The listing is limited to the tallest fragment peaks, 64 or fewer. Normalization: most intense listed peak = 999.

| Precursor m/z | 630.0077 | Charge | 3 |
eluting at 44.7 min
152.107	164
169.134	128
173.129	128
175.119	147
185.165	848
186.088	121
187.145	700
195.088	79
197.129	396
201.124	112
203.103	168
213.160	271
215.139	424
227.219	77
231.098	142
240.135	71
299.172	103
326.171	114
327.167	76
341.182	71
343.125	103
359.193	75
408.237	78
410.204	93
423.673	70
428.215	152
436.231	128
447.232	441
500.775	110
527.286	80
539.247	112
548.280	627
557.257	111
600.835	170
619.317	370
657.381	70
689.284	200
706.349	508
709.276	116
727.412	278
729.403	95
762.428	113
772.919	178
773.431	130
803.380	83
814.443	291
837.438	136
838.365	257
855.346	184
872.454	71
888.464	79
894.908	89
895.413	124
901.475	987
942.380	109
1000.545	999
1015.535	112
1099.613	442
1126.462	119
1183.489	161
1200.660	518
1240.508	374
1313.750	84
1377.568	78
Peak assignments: SL-CO internal (173.129), a(2) (187.145), b(2)-H2O (197.129), SL internal (201.124), TE-CO internal (203.103), b(2) (215.139), TE internal (231.098), b(3)-H2O (326.171), y(3)-H2O (359.193), y(9)++ (500.775), b(6)-H2O (557.257), y(11)++ (600.835), y(12)++ (657.381), y(6) (727.412), y(14)++ (729.403), y(15)++ (772.919), y(7) (814.443), y(16)++ (837.438), b(9) (888.464), y(8) (901.475), y(9) (1000.545), y(10) (1099.613), y(11) (1200.660), y(12) (1313.750)
Candidates, best first:
#1 LTESGSLTVVSSPRPTEK: very strong
Modified residues: none
Chemical formula: C80H138N22O30
Precursor mass error: +3.4 ppm
Intensity explained: 48%
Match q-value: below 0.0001
Taxon: Danio rerio
Observed mass: 1887.001 Da
Stretches of unproven order: L1-T2, G5-S6, P13-K18

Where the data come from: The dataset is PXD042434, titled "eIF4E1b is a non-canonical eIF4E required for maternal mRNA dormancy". Species of origin: Danio rerio. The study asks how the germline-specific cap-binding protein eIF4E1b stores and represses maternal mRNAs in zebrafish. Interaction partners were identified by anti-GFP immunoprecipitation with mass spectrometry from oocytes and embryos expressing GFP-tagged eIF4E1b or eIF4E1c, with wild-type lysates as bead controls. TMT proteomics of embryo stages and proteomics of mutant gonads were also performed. Enzymatic digestion was performed using trypsin. The peptide ions were fragmented by HCD.